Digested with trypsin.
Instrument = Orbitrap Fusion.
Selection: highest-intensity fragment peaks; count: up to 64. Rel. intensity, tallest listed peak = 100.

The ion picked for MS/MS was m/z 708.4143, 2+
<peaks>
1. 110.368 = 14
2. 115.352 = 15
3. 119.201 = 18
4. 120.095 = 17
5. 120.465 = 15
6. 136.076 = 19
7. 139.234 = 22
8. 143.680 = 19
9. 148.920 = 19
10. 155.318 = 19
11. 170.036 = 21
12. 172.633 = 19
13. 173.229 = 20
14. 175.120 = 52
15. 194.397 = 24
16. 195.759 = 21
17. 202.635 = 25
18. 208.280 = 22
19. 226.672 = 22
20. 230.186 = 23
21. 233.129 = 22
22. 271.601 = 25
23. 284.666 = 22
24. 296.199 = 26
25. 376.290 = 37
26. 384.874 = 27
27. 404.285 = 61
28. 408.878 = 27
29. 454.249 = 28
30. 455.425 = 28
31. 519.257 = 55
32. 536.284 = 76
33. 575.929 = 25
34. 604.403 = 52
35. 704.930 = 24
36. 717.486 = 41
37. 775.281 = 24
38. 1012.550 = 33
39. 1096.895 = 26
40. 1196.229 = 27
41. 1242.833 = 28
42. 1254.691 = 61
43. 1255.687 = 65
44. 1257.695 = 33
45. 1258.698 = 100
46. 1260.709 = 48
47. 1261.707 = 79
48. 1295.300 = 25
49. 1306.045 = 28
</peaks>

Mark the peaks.
Y immonium: 136.08
y1: 175.12
a1: 376.29
b1: 404.29
y4-NH3: 519.26
y4: 536.28
b3: 604.40
b4: 717.49
y8: 1012.55

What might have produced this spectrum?
(+304.21)-VVTLYPYTR, confident

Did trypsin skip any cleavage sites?
Count: 0.

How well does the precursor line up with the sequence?
Since the calculated m/z is 708.4145, the error works out to -0.3 ppm.